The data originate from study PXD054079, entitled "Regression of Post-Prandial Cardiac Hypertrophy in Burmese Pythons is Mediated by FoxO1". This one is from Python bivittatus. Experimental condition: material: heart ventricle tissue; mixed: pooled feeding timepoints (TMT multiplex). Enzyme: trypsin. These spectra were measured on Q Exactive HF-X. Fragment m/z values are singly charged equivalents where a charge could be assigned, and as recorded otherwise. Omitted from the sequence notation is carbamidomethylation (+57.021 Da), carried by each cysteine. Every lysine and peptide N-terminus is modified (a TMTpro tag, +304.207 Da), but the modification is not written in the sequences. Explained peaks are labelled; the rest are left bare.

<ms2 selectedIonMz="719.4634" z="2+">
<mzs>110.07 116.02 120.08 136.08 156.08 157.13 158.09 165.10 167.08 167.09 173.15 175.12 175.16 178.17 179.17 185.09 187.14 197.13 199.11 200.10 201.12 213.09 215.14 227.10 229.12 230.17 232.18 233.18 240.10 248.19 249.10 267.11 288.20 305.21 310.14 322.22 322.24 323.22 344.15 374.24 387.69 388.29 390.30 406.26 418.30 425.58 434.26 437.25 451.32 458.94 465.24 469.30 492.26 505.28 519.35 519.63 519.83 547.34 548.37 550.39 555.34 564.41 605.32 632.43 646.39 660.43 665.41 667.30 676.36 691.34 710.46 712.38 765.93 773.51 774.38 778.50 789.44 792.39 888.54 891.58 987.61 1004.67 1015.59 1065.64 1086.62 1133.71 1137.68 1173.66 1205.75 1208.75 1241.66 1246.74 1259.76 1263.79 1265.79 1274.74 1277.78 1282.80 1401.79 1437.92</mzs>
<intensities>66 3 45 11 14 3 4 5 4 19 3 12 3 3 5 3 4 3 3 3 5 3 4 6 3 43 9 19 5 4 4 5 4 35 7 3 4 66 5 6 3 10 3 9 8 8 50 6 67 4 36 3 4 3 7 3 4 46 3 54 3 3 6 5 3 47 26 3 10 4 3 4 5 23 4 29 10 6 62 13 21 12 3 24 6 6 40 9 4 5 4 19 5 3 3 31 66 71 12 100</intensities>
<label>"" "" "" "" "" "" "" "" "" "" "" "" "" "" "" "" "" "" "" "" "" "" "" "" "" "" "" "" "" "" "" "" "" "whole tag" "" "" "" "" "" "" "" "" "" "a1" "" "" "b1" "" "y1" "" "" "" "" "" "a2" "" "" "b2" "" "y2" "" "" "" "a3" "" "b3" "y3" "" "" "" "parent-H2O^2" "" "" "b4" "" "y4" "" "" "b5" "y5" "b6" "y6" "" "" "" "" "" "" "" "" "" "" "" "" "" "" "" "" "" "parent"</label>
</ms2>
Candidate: ELILDVK
Certainty: moderate
Other possibilities: EILLDVK [very low]